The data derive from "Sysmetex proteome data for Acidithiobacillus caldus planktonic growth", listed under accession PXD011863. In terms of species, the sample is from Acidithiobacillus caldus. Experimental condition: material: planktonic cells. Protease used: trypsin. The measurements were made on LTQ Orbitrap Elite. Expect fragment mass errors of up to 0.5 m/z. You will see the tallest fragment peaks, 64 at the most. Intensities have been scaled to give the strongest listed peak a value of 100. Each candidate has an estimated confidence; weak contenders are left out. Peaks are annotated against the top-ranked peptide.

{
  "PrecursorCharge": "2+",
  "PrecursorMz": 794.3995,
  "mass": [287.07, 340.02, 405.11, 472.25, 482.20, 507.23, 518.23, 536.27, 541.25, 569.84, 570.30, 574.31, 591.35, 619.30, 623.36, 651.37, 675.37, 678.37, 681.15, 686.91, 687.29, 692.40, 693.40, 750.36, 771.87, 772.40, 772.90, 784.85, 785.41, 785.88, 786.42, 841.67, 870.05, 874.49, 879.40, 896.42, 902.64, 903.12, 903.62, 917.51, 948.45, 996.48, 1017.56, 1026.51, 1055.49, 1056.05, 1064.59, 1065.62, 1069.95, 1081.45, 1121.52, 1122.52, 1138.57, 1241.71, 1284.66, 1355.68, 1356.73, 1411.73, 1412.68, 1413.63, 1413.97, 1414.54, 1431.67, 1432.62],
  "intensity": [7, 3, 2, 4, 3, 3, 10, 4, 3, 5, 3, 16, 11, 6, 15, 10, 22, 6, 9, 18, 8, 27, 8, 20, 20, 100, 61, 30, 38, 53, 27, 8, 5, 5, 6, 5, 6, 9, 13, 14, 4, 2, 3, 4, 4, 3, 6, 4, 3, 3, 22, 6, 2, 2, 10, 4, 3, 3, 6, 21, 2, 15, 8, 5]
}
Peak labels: y4 591.35, y5 +T 692.40, y8 +FLE 1081.45, y8^2+ 541.25, y9 +G 1138.57, y9^2+ 569.84, y10^2+ +Y 651.37, y11^2+ +A 686.91, b3 +TNA 287.07, b5 +YG 507.23, b8 +FLE 896.42, b12 1413.63, y4-NH3 574.31, y5-NH3 675.37, y7-NH3 917.51, y8-NH3 1064.59, y9-NH3 1121.52, y10-NH3 1284.66, y11-NH3 1355.68, b7-NH3 750.36, b8-NH3 879.40, precursor-H2O^2+ 785.88, y5 isotope 693.40, y8-NH3 isotope 1065.62, y9-NH3 isotope 1122.52, y11-NH3 isotope 1356.73
Match: TNAYGFLETPYRR, probability 0.99
Modifications: none; Elemental formula: C72H106N20O21; Calculated mass: 1586.7841 Da; Precursor mass error: +0.2 ppm; Explained intensity: 40%; Bond coverage: 7 of 12; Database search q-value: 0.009; Measured neutral mass: 1586.784 Da; Order not fixed by the main ion series: T1-N2, F6-E8, P10-R12